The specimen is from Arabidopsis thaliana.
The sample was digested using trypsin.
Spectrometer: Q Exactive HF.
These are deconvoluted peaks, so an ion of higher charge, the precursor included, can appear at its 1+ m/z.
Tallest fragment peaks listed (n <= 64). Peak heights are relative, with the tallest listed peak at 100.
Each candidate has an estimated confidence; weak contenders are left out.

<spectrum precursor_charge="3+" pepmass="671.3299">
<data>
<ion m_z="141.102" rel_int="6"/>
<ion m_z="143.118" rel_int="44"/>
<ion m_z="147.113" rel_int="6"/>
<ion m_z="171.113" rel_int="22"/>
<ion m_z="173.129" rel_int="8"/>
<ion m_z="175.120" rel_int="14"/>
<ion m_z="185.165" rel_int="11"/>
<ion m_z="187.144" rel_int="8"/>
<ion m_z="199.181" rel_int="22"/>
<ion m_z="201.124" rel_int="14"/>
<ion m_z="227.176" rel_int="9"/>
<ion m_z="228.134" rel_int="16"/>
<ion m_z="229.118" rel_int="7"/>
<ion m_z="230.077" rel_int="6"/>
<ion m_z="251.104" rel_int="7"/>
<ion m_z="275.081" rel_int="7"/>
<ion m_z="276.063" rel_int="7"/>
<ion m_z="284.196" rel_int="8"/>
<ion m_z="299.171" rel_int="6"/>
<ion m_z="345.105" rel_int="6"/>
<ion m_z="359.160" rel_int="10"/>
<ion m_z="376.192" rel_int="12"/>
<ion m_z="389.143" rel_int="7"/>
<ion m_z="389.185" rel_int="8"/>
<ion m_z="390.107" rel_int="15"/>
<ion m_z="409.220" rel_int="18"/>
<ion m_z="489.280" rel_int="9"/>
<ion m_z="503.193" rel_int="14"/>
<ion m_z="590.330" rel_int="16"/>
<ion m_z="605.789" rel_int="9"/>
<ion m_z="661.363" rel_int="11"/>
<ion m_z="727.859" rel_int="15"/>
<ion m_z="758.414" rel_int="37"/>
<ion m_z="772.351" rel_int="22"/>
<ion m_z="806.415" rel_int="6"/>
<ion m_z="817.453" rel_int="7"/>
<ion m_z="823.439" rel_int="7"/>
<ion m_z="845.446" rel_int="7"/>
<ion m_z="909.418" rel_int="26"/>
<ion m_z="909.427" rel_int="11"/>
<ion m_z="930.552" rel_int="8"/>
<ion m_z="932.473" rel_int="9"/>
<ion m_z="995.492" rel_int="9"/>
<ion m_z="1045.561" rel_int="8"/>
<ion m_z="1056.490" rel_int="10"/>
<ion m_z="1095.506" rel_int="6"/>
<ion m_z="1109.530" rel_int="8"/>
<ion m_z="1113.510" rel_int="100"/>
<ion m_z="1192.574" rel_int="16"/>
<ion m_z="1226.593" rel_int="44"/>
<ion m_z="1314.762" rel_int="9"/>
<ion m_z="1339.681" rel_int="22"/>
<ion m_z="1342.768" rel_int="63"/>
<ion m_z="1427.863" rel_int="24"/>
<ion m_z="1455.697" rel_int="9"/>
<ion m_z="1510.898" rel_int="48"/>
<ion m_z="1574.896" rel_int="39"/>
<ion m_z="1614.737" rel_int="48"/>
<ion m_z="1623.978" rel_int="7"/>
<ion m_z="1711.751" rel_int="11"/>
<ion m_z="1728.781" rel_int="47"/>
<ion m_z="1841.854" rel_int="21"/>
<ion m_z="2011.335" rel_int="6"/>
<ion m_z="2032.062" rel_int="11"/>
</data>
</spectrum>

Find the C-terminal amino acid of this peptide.
R (arginine).

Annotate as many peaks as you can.
143.118: a2
171.113: b2
175.120: y1
199.181: internal-LL-28
201.124: internal-DL-28
227.176: internal-LL
228.134: internal-LN
229.118: internal-DL
275.081: internal-NC[Carbamidomethyl]
276.063: internal-C[Carbamidomethyl]D
284.196: b3
390.107: internal-NC[Carbamidomethyl]D
409.220: y3
503.193: internal-LNC[Carbamidomethyl]D
727.859: y12^2+
909.418: y7
1056.490: y8
1095.506: y9-18
1113.510: y9
1226.593: y10
1339.681: y11
1614.737: y13
1711.751: y14-17
1728.781: y14
1841.854: y15

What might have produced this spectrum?
GLLNC[Carbamidomethyl]DLIGFHTFDYAR, probability 99%

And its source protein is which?
Probable alpha,alpha-trehalose-phosphate synthase [UDP-forming] 10 (TPS10, O80738), residues 251 to 267 (not unique: other genes encoding it, 9).

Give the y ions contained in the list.
y1, y3, y7, y8, y9, y10, y11, y12, y13, y14 and y15.

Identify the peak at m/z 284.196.
Ion b3 is the peak at m/z 284.196: the first 3 residues (GLL), charge 1+.

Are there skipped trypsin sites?
None.